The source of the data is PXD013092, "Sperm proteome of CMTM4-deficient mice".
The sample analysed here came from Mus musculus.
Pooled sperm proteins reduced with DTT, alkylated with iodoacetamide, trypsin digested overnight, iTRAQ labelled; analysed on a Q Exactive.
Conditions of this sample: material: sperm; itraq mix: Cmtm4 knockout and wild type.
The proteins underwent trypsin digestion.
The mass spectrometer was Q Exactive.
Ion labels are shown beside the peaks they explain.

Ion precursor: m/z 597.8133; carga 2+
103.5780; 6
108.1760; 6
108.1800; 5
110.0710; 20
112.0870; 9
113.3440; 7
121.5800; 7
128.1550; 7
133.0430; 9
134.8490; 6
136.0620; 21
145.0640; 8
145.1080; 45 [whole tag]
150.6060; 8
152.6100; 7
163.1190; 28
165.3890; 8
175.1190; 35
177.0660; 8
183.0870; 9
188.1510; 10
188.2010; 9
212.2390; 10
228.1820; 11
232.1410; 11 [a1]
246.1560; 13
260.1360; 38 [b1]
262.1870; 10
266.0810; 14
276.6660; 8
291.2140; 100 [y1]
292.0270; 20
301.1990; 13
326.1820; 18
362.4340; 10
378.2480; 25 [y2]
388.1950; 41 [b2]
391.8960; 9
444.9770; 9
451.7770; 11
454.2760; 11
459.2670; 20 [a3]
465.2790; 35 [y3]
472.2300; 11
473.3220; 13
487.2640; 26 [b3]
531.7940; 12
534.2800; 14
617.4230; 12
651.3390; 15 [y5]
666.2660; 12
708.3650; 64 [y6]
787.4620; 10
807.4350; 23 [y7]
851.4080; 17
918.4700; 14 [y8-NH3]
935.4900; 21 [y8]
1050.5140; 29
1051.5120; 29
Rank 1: (itraq4)-DQVGGESSK(itraq4)
Certainty: confident
Modified residues: an iTRAQ 4-plex tag on the N-terminus and an iTRAQ 4-plex tag on K9
Formula: C43[13C]6H83N13[15N]2O19
Error: -0.9 ppm
Explained intensity: 46%
Backbone bonds with an ion: 7 of 8
Organism: Mus musculus
Neutral mass: 1193.612 Da
Residues the ladder does not order: G5-E6